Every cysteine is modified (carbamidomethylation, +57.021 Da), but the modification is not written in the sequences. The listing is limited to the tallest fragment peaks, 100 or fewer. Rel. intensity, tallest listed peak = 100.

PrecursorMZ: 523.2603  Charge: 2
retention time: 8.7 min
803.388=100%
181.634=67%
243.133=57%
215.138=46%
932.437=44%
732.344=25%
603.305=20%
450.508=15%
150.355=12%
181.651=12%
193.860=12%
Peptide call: IEAEAANEAK [good]
Modified residues: none | Calculated mass: 1044.5088 Da | Mass error: -2.6 ppm | Share of listed intensity explained: 71% | Bond coverage: 4 of 9 | Protein: Osmosensing histidine protein kinase SLN1 (SLN1, P39928) | Residues: 558-567 | Organism: Saccharomyces cerevisiae | Order taken from the database: A5-K10
Identified fragments:
| m/z | ion |
|---|---|
| 215.138 | a2 |
| 243.133 | b2 |
| 603.305 | y6 |
| 732.344 | y7 |
| 803.388 | y8 |
| 932.437 | y9 |

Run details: Species: Saccharomyces cerevisiae. Sample details: strain: BY4741; material: isolated vacuoles; genotype: vps35 deletion; time: stationary phase. Protease for the digest: trypsin. Tandem mass spectra were obtained on Orbitrap Eclipse by means of HCD fragmentation.